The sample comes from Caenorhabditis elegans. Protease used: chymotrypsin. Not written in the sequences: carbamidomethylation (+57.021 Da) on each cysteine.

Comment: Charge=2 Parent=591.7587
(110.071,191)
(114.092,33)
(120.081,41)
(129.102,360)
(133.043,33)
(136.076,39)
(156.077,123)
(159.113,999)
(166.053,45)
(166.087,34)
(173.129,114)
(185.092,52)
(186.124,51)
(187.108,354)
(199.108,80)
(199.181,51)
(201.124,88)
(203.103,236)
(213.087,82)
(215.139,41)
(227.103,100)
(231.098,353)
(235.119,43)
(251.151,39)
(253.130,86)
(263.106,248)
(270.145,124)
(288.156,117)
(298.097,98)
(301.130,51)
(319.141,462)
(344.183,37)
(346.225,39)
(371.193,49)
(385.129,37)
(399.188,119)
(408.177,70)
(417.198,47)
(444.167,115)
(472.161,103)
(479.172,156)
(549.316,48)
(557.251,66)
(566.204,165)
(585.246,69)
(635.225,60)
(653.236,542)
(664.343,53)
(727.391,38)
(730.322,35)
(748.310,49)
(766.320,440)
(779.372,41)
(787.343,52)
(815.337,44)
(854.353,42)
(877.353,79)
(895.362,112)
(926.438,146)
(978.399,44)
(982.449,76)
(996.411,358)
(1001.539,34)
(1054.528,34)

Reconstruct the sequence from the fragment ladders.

Precursor m/z = 591.7587, charge = 2+, neutral mass = 1181.503 Da.

y ladder from the C-terminus, baseline water + proton = 19.018:
y2 319.141: +300.123 = possibly H + Y, or N + W
y3 479.172: +160.031 = C(+57.02)
y4 566.204: +87.032 = S
y5 653.236: +87.032 = S
y6 766.320: +113.084 = L/I
y7 895.362: +129.042 = E
y8 996.411: +101.049 = T
The whole peptide (MH+) lies 186.10 above the last y ion, matching possibly W, or S + V

In the b series, reading runs from the N-terminus and begins at a proton (1.007):
b2 187.108: +186.101 = possibly S + V
b3 288.156: +101.048 = T
b4 417.198: +129.042 = E

What the steps support is [186.101 Da]TELSSC[300.123 Da]; they leave the rest open. Any L could be I.

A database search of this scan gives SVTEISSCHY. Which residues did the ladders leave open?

Gap 186.101 -> SV (186.100)
Gap 300.123 -> HY (300.122)
The whole peptide comes to 1181.502 Da, against 1181.503 measured.

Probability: 99%
Peaks accounted for: imm. H (110.071), imm. C(cam) (133.043), imm. Y (136.076), a2 (159.113), internal VT-28 (173.129), b2 (187.108), internal VT (201.124), internal TE-28 (203.103), internal TE-18 (213.087), internal TE (231.098), b3-18 (270.145), b3 (288.156), internal CH (298.097), y2-18 (301.130), y2 (319.141), internal TEI (344.183), internal SCH (385.129), b4-18 (399.188), b4 (417.198), internal SSCH (472.161), y3 (479.172), y4 (566.204), y5-18 (635.225), y5 (653.236), y6-18 (748.310), y6 (766.320), y7-18 (877.353), y7 (895.362), y8-18 (978.399), y8 (996.411)